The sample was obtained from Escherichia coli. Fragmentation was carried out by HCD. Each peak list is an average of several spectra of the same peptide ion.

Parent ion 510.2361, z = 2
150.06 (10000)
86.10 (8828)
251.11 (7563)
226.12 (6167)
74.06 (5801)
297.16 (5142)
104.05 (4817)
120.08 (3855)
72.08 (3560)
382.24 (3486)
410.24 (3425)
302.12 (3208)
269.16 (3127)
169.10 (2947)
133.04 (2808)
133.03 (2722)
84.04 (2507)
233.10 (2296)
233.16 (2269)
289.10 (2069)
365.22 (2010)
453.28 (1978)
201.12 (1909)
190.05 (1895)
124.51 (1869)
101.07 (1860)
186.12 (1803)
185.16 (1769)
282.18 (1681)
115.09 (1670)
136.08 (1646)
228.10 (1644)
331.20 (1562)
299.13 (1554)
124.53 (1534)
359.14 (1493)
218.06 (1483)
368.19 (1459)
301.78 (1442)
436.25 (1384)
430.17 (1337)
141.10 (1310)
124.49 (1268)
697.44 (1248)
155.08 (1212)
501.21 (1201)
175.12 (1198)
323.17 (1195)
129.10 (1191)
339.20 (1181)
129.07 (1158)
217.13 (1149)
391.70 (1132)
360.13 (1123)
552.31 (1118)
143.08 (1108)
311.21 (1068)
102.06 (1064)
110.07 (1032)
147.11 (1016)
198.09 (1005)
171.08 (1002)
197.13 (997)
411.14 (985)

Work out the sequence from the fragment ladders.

Precursor record: m/z 510.2361 | charge 2+ | neutral mass 1018.458 Da.

Stepping through the y ions from the C-terminus, beginning from water plus a proton (19.018):
y1 150.06: +131.04 = M
y2 251.11: +101.05 = T
y ion 411.14: +160.03 = possibly C + G
What remains between the final y ion and the whole peptide (MH+)? 608.32 = a gap that this step does not resolve

b fragments, read from the N-terminus, starting with one proton (1.007):
b ion 129.07: +128.06 = possibly Q, or A + G
b ion 226.12: +97.05 = P
b ion 297.16: +71.04 = A
b ion 410.24: +113.08 = L/I
b ion 552.31: +142.07 = possibly A + A

Between the cleavages of b 552.31 and y 411.14, by the precursor mass: 57.02 = G

The steps fix (128.06 Da)PAL(142.07 Da)G(160.03 Da)TM, where a mass stands for residues that they leave open. I and L are not distinguished.

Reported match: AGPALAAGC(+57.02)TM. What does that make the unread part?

128.06: AG, 128.059 by calculation
142.07: AA, 142.074 by calculation
160.03: C(+57.02), 160.031 by calculation
Peptide mass: 1018.458 Da (calculated).

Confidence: confident, 99%
Fragment assignments: y1+ (150.06) | y2+ (251.11) | y3+ (411.14) | b2+ (129.07) | b3+ (226.12) | b4+ (297.16) | b5+ (410.24) | b7+ (552.31) | y2-H2O+ (233.10) | a2+ (101.07) | a4+ (269.16) | a5+ (382.24) | int PAL (282.18) | int AGC(+57.02) (289.10) | int GPAL (339.20) | int AAGC(+57.02) (360.13) | immonium T (74.06) | immonium L/I (86.10) | immonium M (104.05) | immonium C(cam) (133.04)